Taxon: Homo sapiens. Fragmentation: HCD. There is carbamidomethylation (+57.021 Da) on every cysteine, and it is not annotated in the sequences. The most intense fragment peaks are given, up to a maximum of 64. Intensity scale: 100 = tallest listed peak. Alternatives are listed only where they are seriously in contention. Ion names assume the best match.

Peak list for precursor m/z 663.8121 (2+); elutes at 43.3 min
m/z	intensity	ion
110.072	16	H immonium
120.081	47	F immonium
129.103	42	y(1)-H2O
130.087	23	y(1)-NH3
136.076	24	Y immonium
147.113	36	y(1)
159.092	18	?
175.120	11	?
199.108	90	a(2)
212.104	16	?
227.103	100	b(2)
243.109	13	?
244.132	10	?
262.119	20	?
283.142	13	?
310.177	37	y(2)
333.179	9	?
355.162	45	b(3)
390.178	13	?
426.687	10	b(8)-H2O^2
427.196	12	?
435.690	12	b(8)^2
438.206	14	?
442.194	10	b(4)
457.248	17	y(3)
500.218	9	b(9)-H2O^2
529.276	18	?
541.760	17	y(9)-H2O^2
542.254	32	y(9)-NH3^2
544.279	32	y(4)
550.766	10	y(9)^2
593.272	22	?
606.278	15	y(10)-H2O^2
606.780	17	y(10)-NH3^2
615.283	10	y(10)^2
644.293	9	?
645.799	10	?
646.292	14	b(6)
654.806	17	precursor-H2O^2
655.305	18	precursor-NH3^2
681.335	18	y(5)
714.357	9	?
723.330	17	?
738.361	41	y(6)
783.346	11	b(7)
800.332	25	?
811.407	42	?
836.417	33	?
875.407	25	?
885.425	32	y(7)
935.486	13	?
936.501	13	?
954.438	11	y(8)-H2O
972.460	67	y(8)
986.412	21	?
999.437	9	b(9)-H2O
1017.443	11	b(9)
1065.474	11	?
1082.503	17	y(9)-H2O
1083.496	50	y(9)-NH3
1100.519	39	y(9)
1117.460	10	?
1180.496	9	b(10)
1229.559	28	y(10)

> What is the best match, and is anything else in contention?
PEQSFGHSFYK (confidence 0.99)

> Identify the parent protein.
Neurobeachin (NBEA, Q8NFP9), residues 1632 to 1642.

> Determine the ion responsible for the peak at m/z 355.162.
m/z 355.162 is labelled b(3), which refers to the first 3 residues (PEQ), charge 1+.

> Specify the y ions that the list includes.
y1, y2, y3, y4, y5, y6, y7, y8, y9 and y10.